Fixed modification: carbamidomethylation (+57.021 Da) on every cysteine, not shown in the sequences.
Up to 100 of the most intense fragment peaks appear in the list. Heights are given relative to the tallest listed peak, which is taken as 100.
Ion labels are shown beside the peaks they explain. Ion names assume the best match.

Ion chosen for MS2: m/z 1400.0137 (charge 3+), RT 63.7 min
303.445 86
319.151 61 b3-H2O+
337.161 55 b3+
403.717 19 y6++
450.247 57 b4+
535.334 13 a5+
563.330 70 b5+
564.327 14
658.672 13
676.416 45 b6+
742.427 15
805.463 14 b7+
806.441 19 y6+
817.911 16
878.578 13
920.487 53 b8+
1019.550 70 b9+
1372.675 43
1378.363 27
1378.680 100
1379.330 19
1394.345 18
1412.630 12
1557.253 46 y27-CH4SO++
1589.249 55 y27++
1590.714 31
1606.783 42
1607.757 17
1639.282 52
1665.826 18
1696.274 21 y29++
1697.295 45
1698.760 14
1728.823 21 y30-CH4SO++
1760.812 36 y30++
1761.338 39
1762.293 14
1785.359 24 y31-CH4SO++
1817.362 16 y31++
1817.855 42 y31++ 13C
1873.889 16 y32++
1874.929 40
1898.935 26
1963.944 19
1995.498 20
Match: HAQLLLEDVPEEQLQQQMESSEPVVTSQTDTRM(ox)NLR isolated at M+2, probability 55%; else anything else, probability 45%
Measured neutral mass: 4197.019 Da (M+2 peak)

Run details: The sample under study is from Drosophila virilis. Recorded for this sample: treatment: FLAG pull-down of MSL2vir-FLAG; extract: anti-FLAG affinity purification, on-bead tryptic digest. Digestion: trypsin. Instrument used: Q Exactive HF. Fragmentation used: HCD.